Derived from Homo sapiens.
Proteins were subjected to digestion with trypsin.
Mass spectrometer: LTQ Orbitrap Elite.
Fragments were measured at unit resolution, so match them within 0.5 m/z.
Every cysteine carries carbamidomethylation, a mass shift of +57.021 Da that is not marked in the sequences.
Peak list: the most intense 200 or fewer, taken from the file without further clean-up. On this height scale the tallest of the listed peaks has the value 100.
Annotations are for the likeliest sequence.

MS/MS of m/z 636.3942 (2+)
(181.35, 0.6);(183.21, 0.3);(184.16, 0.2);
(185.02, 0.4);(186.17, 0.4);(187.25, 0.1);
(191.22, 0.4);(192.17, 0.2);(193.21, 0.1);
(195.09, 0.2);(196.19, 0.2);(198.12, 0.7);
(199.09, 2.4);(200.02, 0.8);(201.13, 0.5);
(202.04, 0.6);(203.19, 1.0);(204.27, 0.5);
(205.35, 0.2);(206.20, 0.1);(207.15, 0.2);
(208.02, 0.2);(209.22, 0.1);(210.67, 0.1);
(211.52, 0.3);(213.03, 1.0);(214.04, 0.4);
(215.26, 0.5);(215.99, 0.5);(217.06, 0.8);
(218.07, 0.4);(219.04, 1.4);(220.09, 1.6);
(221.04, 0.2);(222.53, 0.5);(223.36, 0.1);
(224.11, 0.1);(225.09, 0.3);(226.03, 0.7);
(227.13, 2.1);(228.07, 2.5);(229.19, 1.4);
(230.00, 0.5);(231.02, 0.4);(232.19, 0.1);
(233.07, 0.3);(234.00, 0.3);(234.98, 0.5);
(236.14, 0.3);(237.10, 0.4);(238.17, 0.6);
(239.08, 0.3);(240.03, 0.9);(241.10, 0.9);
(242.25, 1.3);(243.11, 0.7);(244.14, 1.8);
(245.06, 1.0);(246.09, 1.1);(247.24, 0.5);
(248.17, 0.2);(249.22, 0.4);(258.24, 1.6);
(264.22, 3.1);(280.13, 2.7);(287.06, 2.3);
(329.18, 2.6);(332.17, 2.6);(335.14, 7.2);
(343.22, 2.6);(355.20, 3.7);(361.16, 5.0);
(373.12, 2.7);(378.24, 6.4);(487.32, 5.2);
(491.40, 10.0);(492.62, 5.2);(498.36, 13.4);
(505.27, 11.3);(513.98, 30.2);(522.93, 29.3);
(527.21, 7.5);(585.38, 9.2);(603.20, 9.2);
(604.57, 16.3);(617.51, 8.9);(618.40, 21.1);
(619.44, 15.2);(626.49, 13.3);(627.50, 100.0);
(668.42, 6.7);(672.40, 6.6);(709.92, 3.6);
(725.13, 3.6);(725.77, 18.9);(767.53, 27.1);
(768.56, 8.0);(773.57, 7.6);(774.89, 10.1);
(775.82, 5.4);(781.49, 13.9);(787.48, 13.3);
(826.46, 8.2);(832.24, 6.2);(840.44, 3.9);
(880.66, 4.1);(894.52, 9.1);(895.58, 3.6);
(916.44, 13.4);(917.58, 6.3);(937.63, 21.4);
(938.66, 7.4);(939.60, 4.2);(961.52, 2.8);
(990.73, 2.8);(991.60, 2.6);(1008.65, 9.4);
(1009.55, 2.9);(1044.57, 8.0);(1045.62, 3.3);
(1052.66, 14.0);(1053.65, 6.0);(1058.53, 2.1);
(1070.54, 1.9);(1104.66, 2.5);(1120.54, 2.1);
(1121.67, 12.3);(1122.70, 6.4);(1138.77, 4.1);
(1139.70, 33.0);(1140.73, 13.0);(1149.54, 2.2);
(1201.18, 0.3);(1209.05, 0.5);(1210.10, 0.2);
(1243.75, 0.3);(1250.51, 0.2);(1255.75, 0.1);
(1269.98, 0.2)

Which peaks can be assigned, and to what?
264.22	y2 +LK[Label:2H(4)]
378.24	y3 +N
491.40	y4 +I
604.57	y5 +I
767.53	y6 +Y
880.66	y7 +I
937.63	y8 +G
1052.66	y9 +D
1139.70	y10 +S
335.14	b3 +K[Label:2H(4)]SD
505.27	b5 +GI
668.42	b6 +Y
781.49	b7 +I
894.52	b8 +I
1008.65	b9 +N
1121.67	b10 +L
487.32	b5-H2O
990.73	b9-H2O
1104.66	b10-NH3
627.50	precursor-H2O^2
768.56	y6 iso1
895.58	b8 iso1
938.66	y8 iso1
1009.55	b9 iso1
1053.65	y9 iso1
1140.73	y10 iso1

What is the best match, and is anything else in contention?
  K[Label:2H(4)]SDGIYIINLK[Label:2H(4)]	confident, 99%

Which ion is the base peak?
Ion precursor-H2O^2 is the peak at m/z 627.50: the whole peptide after loss of water.

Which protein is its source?
Small ribosomal subunit protein uS2B (RPSA2, A0A8I5KQE6), residues 42 to 52 (not unique: other genes encoding it, 1).

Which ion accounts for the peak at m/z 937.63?
Ion y8 is the peak at m/z 937.63: the last 8 residues (GIYIINLK), charge 1+.